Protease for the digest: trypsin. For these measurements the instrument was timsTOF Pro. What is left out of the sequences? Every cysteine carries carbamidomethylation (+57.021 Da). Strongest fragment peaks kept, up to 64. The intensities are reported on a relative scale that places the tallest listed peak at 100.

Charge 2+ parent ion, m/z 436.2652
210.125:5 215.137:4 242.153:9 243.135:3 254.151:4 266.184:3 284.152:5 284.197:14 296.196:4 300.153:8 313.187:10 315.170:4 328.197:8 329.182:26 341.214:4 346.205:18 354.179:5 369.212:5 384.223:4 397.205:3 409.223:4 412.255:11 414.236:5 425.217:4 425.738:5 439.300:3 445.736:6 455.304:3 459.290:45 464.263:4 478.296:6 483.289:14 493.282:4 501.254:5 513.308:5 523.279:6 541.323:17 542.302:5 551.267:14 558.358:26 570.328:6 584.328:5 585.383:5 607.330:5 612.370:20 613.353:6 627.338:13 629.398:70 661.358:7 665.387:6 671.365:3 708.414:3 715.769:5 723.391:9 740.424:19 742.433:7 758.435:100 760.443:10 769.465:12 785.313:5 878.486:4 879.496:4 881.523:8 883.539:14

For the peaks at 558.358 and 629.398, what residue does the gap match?
For a gap of 71.040, the match is alanine (A), with residue mass 71.037.

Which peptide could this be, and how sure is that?
LEAVLQAK
Assignment confidence: confident, 99%
Not ruled out: none in contention

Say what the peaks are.
758.435 (y7+) | 629.398 (y6+) | 459.290 (y4+) | 329.182 (y3-NH3+) | 558.358 (y5+) | 612.370 (y6-NH3+) | 740.424 (y7-H2O+) | 346.205 (y3+) | 541.323 (y5-NH3+) | 284.197 (internal AVL) | 412.255 (internal AVLQ) | 313.187 (internal LQA) | 328.197 (y3-H2O+) | 300.153 (internal EAV) | 215.137 (a2+) | 341.214 (internal VLQ) | 243.135 (b2+)

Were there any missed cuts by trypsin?
No missed sites.

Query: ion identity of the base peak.
The ion y7+ gives the peak at m/z 758.435; it corresponds to the last 7 residues (EAVLQAK), charge 1+.

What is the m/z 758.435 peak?
m/z 758.435 is y7+: the last 7 residues (EAVLQAK), charge 1+.